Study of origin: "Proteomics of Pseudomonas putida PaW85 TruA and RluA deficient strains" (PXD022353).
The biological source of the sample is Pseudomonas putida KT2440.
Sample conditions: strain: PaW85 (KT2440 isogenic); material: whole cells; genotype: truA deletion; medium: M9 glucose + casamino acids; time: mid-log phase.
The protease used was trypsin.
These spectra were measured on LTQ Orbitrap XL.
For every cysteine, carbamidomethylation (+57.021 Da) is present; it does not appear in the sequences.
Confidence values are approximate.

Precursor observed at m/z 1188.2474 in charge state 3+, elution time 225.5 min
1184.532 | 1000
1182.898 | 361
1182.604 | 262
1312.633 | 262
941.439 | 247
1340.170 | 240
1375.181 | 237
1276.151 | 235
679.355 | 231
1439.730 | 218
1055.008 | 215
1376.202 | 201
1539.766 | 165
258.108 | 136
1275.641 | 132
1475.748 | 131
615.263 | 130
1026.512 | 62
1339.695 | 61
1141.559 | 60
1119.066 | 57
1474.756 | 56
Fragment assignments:
y7 679.36
y9 +FD 941.44
y12 +GAD 1184.53
y13 +K 1312.63
y15 +NL 1539.77
y21^2+ 1055.01
y22^2+ +K 1119.07
y25^2+ +EAL 1275.64
y26^2+ +Q 1339.70
y27^2+ +A 1375.18
y29^2+ +AQ 1474.76
b3 +AAD 258.11
b6 +LDE 615.26
b27-H2O^2+ 1376.20
y25^2+ isotope 1276.15
Proposed peptide: AADLDEAQAQEALKAAENALNLKGADFDYGAAAAR
Match confidence: very likely
Modified residues: none
Molecular formula: C152H240N44O55
Precursor error: -3.7 ppm
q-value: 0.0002
From protein: ATP synthase epsilon chain (atpC, Q88BX5)
Protein's organism: Pseudomonas putida
Measured neutral mass: 3561.720 Da
Order not shown by the fragments: A1-D3, L4-E6, A7-Q8, E11-L13, A15-L20, N21-L22, G24-D26, F27-D28, Y29-R35